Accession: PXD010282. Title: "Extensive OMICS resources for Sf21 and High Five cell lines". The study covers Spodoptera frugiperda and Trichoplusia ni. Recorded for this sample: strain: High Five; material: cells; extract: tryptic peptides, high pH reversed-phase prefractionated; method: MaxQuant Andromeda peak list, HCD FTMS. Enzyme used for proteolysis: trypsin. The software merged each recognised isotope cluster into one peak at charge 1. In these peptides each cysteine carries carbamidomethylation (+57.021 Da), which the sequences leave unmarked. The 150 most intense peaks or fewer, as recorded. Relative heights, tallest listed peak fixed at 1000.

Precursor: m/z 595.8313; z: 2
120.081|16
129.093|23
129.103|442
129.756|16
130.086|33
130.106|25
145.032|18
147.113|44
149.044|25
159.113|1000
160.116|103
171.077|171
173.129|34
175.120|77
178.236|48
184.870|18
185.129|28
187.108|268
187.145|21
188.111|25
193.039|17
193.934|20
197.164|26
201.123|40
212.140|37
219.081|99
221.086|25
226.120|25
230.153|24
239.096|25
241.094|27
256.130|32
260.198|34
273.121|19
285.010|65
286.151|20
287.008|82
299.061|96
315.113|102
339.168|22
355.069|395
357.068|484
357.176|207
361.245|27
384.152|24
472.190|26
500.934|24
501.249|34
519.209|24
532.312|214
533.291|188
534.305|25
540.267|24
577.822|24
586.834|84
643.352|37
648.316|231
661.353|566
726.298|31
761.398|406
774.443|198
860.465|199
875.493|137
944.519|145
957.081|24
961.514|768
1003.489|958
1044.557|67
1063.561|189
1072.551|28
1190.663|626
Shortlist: {"KTTVLDVMQR": "99%"}
Modified residues: none | Formula: C50H91N15O16S | Calculated monoisotopic mass: 1189.6489 Da | Bonds covered: 6 of 9 | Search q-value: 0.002
Peak identities: 175.120: y1, 533.291: y4, 648.316: y5, 761.398: y6, 860.465: y7, 961.514: y8, 230.153: b2, 286.151: y2-17, 1044.557: y9-18, 212.140: b2-18, 586.834: prec-18^2, 1190.663: prec